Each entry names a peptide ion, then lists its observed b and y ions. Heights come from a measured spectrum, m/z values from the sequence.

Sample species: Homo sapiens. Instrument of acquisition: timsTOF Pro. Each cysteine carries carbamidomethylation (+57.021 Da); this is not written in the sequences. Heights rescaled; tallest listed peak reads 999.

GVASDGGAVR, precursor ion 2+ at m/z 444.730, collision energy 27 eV
mz=574.294 int=999 [y_6]
mz=487.215 int=989 [b_6]
mz=459.267 int=979 [y_5]
mz=661.326 int=938 [y_7]
mz=315.166 int=887 [b_4]
mz=714.342 int=775 [b_9]
mz=732.363 int=764 [y_8]
mz=544.236 int=642 [b_7]

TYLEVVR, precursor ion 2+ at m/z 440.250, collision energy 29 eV
mz=615.382 int=999 [y_5]
mz=265.118 int=549 [b_2]
mz=502.298 int=532 [y_4]
mz=274.187 int=412 [y_2]
mz=373.256 int=343 [y_3]
mz=778.446 int=340 [y_6]

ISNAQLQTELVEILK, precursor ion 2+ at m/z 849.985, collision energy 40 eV
mz=514.262 int=999 [b_5]
mz=1072.625 int=737 [y_9]
mz=843.519 int=571 [y_7]
mz=944.566 int=521 [y_8]
mz=315.166 int=399 [b_3]
mz=386.203 int=395 [b_4]
mz=985.495 int=363 [b_9]
mz=502.324 int=352 [y_4]
mz=714.476 int=341 [y_6]
mz=1185.709 int=323 [y_10]
mz=1384.805 int=323 [y_12]
mz=627.346 int=309 [b_6]
mz=373.281 int=288 [y_3]
mz=755.405 int=266 [b_7]
mz=1498.848 int=230 [y_13]
mz=1313.767 int=190 [y_11]
mz=1197.647 int=187 [b_11]
mz=1439.774 int=183 [b_13]
mz=601.392 int=165 [y_5]
mz=1098.579 int=151 [b_10]
mz=1585.880 int=115 [y_14]